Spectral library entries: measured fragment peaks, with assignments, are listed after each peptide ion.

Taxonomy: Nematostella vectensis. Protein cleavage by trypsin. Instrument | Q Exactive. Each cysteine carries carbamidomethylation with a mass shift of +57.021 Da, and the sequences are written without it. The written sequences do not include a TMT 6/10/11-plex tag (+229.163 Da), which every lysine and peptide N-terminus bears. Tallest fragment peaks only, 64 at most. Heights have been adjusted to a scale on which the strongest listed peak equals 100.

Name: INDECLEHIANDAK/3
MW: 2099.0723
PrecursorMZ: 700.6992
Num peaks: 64
102.055 5 immonium E
110.071 100 immonium H
111.073 3 immonium H M+1
120.081 2
132.102 3
133.043 5 immonium C(cam)
176.159 5
188.159 2
209.091 2
221.103 4
223.155 5
229.154 4
230.170 43 tag ion
239.113 2
243.133 2
249.097 3
251.150 5
267.108 5
301.243 14
315.259 9 a1
329.238 33
343.253 26 b1
376.275 13 y1
385.695 2
414.327 3
442.236 2
442.322 17
444.301 13
447.312 28 y2
457.297 2 b2
472.296 80
543.369 8
562.338 7 y3
569.349 2
571.364 67
571.428 2
572.323 11 b3
587.358 5
663.339 4
672.411 46
730.390 3 y5-NH3
746.414 3
747.418 37 y5
747.481 2
758.377 2
770.384 6
833.400 3
860.501 14 y6
861.382 18
946.485 4 a6
974.478 11 b6
997.560 8 y7
1075.505 6
1102.498 2
1103.499 41
1103.630 3
1194.562 2
1212.586 10 a8
1222.566 3 b8-H2O
1240.581 27 b8
1351.755 14
1353.648 4
1399.755 45
1424.681 2
Assignment confidence: firm